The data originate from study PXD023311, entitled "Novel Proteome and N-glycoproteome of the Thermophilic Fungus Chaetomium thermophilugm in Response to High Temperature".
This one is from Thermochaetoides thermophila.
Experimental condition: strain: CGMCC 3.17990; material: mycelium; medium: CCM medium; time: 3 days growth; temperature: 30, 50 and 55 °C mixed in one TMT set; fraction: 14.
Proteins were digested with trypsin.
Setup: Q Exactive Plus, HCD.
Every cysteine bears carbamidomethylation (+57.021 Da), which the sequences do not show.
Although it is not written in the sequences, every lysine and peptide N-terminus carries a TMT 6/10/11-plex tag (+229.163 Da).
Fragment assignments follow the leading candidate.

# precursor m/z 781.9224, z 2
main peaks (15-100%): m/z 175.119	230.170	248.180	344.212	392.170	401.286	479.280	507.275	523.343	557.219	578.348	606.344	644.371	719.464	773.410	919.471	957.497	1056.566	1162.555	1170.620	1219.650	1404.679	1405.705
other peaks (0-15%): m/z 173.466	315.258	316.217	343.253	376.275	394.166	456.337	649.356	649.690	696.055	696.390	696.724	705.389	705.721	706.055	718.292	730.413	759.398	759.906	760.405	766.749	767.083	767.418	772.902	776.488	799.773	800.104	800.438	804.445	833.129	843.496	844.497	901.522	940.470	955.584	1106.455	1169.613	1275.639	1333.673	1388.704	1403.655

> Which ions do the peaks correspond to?
y1+ 175.12 | tag ion 230.17 | a1+ 316.22 | b1+ 344.21 | y3+ 401.29 | a2+ 479.28 | b2+ 507.28 | int PTDQD 557.22 | a3+ 578.35 | b3+ 606.34 | y5+ 644.37 | y6+ 759.40 | parent-NH3++ 773.41 | b5+ 804.45 | b6+ 919.47 | y8-NH3+ 940.47 | y8+ 957.50 | y9+ 1056.57 | b8+ 1162.56 | b9+ 1275.64

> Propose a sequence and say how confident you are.
NYVPTDQDLLR - 99%